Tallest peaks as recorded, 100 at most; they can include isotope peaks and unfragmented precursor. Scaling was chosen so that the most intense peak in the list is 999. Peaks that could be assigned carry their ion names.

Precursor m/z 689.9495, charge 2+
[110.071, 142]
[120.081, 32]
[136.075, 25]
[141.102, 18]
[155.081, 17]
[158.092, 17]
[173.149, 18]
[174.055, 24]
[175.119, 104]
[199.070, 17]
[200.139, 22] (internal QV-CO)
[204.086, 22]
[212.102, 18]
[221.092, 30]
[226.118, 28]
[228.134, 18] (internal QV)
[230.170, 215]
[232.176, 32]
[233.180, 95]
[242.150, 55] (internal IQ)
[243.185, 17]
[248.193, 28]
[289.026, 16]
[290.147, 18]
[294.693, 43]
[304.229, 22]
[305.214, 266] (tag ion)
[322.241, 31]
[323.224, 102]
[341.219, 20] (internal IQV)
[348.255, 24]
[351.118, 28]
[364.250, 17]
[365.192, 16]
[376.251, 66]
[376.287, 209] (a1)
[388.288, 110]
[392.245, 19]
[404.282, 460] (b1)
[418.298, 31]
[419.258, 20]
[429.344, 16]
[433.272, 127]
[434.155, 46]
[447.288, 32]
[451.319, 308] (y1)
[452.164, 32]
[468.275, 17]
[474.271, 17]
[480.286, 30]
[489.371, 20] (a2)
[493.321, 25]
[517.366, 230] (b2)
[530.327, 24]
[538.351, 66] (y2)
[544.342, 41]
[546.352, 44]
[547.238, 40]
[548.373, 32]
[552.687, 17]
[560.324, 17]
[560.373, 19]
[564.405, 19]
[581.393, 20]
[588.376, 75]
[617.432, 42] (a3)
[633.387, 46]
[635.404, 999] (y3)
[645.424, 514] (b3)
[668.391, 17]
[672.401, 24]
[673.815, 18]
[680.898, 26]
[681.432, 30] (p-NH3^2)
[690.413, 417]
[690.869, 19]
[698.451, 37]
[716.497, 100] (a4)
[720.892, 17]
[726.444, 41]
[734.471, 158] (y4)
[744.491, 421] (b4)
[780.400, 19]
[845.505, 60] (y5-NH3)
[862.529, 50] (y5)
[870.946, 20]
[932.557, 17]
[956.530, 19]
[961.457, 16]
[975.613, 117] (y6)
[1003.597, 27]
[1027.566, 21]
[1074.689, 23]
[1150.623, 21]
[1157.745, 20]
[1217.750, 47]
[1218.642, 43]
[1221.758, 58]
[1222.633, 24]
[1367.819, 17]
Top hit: [+304.2071]-VIQVPSK[+304.2071]
Assignment confidence: very strong, 99%
Alternatives: none
Mods: a TMTpro tag on the N-terminus and a TMTpro tag on K7; Formula: C51[13C]14H113N11[15N]4O16; Error: +0.3 ppm; Matched intensity: 57%; Measured neutral mass: 1377.884 Da

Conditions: Taxon: Mus musculus. Sample details: strain: C57BL/6J; genotype: wild type; mixed in run: ages 6, 15, 24 and 30 months. Digestion protease: trypsin. Tandem mass spectra were obtained on Orbitrap Fusion Lumos.